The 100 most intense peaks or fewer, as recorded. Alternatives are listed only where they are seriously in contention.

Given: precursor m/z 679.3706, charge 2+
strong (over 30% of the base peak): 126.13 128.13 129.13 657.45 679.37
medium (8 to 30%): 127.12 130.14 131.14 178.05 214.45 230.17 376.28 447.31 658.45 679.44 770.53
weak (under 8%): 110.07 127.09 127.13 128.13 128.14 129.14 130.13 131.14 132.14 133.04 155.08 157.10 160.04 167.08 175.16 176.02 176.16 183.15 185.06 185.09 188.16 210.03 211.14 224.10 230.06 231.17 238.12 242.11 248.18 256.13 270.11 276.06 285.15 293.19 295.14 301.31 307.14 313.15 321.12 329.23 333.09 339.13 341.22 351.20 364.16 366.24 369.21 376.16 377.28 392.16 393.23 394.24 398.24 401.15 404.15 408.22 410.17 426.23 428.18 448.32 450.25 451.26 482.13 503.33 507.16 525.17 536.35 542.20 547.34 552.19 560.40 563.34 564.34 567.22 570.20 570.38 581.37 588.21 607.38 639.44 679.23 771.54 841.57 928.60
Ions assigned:
y1 376.28
y2 447.31
y3 560.40
y4 657.45
y5 770.53
y6 841.57
y7 928.60
b2 276.06
b3 333.09
b6 588.21
y4-H2O 639.44
b6-H2O 570.20
a1 133.04
precursor^2 679.37
internal GP-CO 127.09
internal GP 155.08
internal PS-CO 157.10
internal PS-H2O 167.08
internal LP-CO 183.15
internal PS 185.09
internal LP 211.14
internal GPS-H2O 224.10
internal PSA-H2O 238.12
internal GPS 242.11
internal PSA 256.13
internal DGP 270.11
internal GPSA 313.15
internal PSAL 369.21
whole tag 230.17
reporter 126.13
reporter 127.12
reporter 127.13
reporter 128.13
reporter 128.13
reporter 128.14
reporter 129.13
reporter 129.14
reporter 130.13
reporter 130.14
reporter 131.14
reporter 131.14
reporter+i 132.14
whole tag+i 231.17
y1+i 377.28
y2+i 448.32
y4+i 658.45
y5+i 771.54
First choice: C(+57.02)DGPSALPLAK(+229.16)
P(correct): 99%
Chemical formula: C56[13C]4H101N14[15N]O18S; Precursor error: -0.6 ppm; Explained intensity: 78%; Residues whose order the peaks leave open: C1-D2

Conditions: The digesting enzyme was trypsin.